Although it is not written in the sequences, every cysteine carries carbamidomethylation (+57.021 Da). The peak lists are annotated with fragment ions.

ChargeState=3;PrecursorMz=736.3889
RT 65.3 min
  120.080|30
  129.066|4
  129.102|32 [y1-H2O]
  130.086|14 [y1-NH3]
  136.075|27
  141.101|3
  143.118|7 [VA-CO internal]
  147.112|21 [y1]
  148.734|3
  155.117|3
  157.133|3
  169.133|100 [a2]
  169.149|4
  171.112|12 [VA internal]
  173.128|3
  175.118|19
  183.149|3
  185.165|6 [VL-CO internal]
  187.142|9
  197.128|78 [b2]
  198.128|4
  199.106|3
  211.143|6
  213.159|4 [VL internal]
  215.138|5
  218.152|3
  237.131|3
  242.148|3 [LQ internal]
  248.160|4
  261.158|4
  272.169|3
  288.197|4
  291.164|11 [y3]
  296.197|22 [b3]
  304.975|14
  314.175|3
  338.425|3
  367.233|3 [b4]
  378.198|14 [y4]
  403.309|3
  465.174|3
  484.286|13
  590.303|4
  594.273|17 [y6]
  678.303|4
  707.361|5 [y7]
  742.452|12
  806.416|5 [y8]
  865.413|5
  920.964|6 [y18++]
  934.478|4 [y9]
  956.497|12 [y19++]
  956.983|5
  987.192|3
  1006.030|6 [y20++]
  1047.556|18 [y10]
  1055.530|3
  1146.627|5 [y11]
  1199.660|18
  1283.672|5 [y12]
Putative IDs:
- PVVAATAENAHVLQVLSESSGK (firm)
Chemical formula: C95H159N27O33
Mass error: -6.6 ppm
Intensity explained: 63%
Protein: G patch domain-containing protein 1 (Gpatch1, Q9DBM1)
Residues: 380-401

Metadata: Derived from Mus musculus. Recorded for this sample: material: male germ cells; fraction: fraction 3. Enzyme: trypsin. MS instrument: Q Exactive HF | fragmentation: HCD.